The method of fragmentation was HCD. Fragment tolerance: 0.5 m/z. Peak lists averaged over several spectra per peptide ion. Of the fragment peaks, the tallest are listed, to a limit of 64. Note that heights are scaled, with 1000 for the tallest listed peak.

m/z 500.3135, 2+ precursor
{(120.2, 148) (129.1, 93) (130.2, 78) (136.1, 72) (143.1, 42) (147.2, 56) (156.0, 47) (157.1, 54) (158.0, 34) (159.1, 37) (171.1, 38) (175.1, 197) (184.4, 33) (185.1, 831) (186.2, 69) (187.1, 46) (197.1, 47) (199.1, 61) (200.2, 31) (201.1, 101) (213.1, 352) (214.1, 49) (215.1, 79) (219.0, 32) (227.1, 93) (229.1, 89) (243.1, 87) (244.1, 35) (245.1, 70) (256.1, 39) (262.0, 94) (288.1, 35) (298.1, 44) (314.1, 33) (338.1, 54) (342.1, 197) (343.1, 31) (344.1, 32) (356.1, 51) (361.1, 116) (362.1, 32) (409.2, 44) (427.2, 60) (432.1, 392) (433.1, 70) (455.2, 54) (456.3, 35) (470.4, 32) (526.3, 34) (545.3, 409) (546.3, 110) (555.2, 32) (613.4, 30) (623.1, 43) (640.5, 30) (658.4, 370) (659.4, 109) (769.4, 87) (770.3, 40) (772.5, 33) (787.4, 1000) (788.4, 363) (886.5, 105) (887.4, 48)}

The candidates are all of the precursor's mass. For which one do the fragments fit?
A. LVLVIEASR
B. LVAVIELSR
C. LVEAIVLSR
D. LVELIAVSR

(D)
Compare the matched b and y ions: 7 for A, 5 for B, 8 for C and 11 for D.

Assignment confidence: 99%
Fragment assignments: 787.4 is y7, 185.1 is a2, 545.3 is y5, 432.1 is y4, 658.4 is y6, 788.4 is y7 13C, 213.1 is b2, 342.1 is b3, 175.1 is y1, 361.1 is y3, 546.3 is y5 13C, 659.4 is y6 13C, 886.5 is y8, 262.0 is y2, 769.4 is y7-H2O, 433.1 is y4 13C, 245.1 is y2-NH3, 427.2 is a4, 455.2 is b4, 157.1 is y1-H2O, 887.4 is y8 13C, 314.1 is a3, 362.1 is y3 13C